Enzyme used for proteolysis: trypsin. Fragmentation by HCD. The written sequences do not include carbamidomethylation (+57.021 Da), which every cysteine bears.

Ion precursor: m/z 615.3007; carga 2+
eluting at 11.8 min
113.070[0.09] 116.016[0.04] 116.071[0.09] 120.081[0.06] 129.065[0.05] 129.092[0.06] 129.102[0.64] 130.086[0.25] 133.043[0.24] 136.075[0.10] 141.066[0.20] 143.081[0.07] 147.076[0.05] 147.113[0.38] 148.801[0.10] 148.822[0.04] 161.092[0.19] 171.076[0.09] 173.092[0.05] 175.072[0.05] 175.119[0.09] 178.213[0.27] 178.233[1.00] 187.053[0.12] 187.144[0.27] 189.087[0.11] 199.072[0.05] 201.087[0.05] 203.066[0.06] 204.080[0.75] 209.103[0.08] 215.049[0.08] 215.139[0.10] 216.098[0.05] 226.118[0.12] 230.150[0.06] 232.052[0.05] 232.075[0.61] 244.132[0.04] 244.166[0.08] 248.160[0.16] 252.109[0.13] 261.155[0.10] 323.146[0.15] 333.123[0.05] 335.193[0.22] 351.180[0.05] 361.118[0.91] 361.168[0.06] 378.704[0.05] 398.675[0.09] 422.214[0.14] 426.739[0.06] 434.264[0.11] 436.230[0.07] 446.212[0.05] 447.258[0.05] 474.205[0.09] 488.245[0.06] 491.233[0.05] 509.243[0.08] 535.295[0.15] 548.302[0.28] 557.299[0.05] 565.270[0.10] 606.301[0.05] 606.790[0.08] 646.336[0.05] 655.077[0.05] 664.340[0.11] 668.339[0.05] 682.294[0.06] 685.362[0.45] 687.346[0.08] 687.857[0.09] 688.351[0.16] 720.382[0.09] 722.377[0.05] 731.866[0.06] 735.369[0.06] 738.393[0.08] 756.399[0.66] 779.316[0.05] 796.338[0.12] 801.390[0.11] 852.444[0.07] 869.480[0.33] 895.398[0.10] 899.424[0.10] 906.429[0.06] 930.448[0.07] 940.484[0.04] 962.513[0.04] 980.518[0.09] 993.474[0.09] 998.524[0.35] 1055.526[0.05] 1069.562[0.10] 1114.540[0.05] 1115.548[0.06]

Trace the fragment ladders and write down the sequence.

Taking the precursor at m/z 615.3007 with its charge of 2+, we get a neutral mass of 1228.587 Da.

y series, reading in from the C-terminus, initial value water plus a proton (19.018):
y1 147.113: +128.095 = K
y2 248.160: +101.047 = T
y3 335.193: +87.033 = S
y4 434.264: +99.071 = V
y5 548.302: +114.038 = N
y6 685.362: +137.060 = H
y7 756.399: +71.037 = A
y8 869.480: +113.081 = L/I
y9 998.524: +129.044 = E
y10 1069.562: +71.038 = A
How far from the last y ion to MH+? 160.03 = C(+57.02)

The b series is read from the N-terminus and starts from a proton (1.007):
b2 232.075: +231.068 = perhaps A + C(+57.02) (order unknown)
b3 361.118: +129.043 = E
b4 474.205: +113.087 = L/I
b6 682.294: +208.089 = perhaps A + H (order unknown)
b7 796.338: +114.044 = N
b8 895.398: +99.060 = V
Beyond the last b ion, up to the whole peptide (MH+, less water): 316.19 = unidentified residues

The spectrum is assigned to CAEIAHNVSTK, calculated mass 1228.587 Da. Caveat: nothing in these steps tells L from I.

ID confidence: 0.99
Ions assigned:
- b3, 361.118
- a2, 204.080
- y7, 756.399
- y1-H2O, 129.102
- b2, 232.075
- y6, 685.362
- y1, 147.113
- y9, 998.524
- y8, 869.480
- y5, 548.302
- y1-NH3, 130.086
- a1, 133.043
- y3, 335.193
- internal ST-CO, 161.092
- y2, 248.160
- internal AHN, 323.146
- y10²⁺, 535.295
- internal AHNV, 422.214
- internal HN, 252.109
- b7, 796.338
- internal ST, 189.087
- y4, 434.264
- b8, 895.398
- y10, 1069.562
- b4, 474.205
- internal ST-H2O, 171.076
- y9-H2O, 980.518
- b7²⁺, 398.675
- y7-H2O, 738.393
- internal AH, 209.103
- precursor-NH3²⁺, 606.790
- internal IAHN, 436.230
- y8-NH3, 852.444
- y2-H2O, 230.150
- y8-NH3²⁺, 426.739
- b6, 682.294
- b7-NH3, 779.316
- internal AE, 201.087
- y6-NH3, 668.339
- internal AE-CO, 173.092
- y7²⁺, 378.704
- precursor-H2O²⁺, 606.301
- a3, 333.123